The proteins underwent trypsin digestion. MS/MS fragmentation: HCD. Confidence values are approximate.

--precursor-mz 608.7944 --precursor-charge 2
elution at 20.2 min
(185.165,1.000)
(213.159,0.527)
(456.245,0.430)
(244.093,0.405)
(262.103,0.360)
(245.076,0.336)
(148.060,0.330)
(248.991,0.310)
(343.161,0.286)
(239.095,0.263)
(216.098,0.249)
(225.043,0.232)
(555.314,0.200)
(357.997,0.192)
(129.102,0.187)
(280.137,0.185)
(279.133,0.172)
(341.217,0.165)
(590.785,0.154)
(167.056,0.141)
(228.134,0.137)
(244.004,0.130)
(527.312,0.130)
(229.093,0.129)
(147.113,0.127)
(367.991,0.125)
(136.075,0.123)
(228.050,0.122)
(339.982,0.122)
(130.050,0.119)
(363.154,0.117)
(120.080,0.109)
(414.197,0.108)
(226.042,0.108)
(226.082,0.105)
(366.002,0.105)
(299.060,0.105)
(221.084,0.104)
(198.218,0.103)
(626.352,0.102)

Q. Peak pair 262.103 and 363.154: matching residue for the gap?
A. The gap amounts to 101.051; the matching residue is threonine (T) at residue mass 101.048.

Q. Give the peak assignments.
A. {"148.060": "y1 +E", "262.103": "y2 +N", "363.154": "y3 +T", "213.159": "b2 +LV", "341.217": "b3 +Q", "456.245": "b4 +D", "555.314": "b5 +V", "626.352": "b6 +A", "130.050": "y1-18", "244.093": "y2-18", "245.076": "y2-17", "185.165": "a2", "216.098": "internal-NT", "228.134": "internal-VQ", "229.093": "internal-NN", "343.161": "internal-VQD", "414.197": "internal-QDVA"}

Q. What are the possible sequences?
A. LVQDVANNTNE
Conf.: 99%
Competing matches: none found

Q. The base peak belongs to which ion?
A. The identity of the m/z 185.165 peak is a2: the first 2 residues (LV), charge 1+, minus CO.